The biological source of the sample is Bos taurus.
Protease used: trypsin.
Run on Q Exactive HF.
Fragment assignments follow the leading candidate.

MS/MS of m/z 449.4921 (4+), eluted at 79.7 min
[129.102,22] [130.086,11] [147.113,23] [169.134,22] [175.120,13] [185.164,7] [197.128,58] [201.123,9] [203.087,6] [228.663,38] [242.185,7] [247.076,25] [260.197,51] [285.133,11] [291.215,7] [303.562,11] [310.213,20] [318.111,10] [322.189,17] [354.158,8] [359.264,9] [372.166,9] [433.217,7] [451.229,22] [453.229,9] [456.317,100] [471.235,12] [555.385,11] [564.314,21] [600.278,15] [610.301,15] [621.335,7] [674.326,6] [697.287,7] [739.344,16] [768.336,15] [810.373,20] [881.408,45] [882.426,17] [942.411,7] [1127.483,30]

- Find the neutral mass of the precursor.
  The expression (m/z − 1.00728) × 4 evaluates to 1793.939 Da.

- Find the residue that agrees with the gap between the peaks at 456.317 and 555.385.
  Between the peaks lies a gap of 99.068, matching valine (V), for which the residue mass is 99.068.

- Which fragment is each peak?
  129.102 is y1-H2O; 130.086 is y1-NH3; 147.113 is y1; 169.134 is internal VP-CO; 197.128 is internal VP; 203.087 is internal AM; 228.663 is y4^2; 242.185 is y2-H2O; 247.076 is internal MD; 260.197 is y2; 310.213 is internal LVP; 318.111 is internal AMD; 359.264 is y3; 456.317 is y4; 555.385 is y5; 610.301 is b5; 739.344 is b6; 810.373 is b7; 881.408 is b8; 1127.483 is b10

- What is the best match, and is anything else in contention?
  IMEHVEAAMDLVPVLK (firm, 99%)